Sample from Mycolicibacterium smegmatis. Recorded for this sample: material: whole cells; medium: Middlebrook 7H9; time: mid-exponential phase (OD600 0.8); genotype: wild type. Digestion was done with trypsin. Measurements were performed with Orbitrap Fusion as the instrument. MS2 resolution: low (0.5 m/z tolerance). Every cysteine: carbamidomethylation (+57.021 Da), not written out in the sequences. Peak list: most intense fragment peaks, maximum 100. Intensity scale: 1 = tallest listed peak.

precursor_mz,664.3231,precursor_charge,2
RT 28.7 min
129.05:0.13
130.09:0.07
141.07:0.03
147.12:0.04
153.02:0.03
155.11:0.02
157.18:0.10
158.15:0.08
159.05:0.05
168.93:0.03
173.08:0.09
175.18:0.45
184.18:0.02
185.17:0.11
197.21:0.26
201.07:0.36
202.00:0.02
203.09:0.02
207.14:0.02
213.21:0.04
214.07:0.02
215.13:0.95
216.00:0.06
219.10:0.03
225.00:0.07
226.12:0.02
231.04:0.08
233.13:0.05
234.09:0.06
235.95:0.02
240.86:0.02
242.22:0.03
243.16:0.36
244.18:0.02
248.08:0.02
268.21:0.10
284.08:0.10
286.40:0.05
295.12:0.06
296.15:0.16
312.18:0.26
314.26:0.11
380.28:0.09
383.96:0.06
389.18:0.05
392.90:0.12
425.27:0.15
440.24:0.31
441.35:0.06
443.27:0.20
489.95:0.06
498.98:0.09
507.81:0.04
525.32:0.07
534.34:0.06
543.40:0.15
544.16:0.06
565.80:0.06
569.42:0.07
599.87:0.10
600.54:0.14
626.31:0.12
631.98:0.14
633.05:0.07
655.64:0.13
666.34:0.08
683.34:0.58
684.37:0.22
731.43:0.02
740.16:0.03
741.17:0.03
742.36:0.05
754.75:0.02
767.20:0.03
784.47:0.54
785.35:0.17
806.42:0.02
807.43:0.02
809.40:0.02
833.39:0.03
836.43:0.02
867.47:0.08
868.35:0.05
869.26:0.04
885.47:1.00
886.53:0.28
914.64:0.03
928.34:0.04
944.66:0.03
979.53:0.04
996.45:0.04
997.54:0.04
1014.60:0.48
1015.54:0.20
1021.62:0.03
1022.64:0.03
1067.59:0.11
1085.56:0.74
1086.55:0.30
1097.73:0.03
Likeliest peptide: ELAETTGWQHR - 0.99
Chemical formula: C57H86N18O19
Calculated monoisotopic mass: 1326.6317 Da
Explained intensity: 68%
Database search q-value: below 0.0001
Source protein: Uncharacterized protein (MSMEI_3434, I7G314)
Residues: 13-23
Organism: Mycolicibacterium smegmatis
Order not fixed by the main ion series: none
Fragment assignments:
- y7+, 885.47
- a2+, 215.13
- y9+, 1085.56
- y5+, 683.34
- y6+, 784.47
- y8+, 1014.60
- y1+, 175.18
- b2+, 243.16
- y3+, 440.24
- y9+ iso1, 1086.55
- y7+ iso1, 886.53
- y2+, 312.18
- b4+, 443.27
- y8+ iso1, 1015.54
- y6+ iso1, 785.35
- b3-H2O+, 296.15
- y9++, 543.40
- b4-H2O+, 425.27
- prec-H2O++, 655.64
- y4+, 626.31
- y6++, 392.90
- b3+, 314.26
- y9-H2O+, 1067.59
- y10++, 599.87
- y1-H2O+, 157.18
- y8-H2O++, 498.98
- y7-H2O+, 867.47
- y5-NH3+, 666.34
- y3+ iso1, 441.35
- y7-H2O+ iso1, 868.35
- y8++, 507.81
- y8-H2O+, 996.45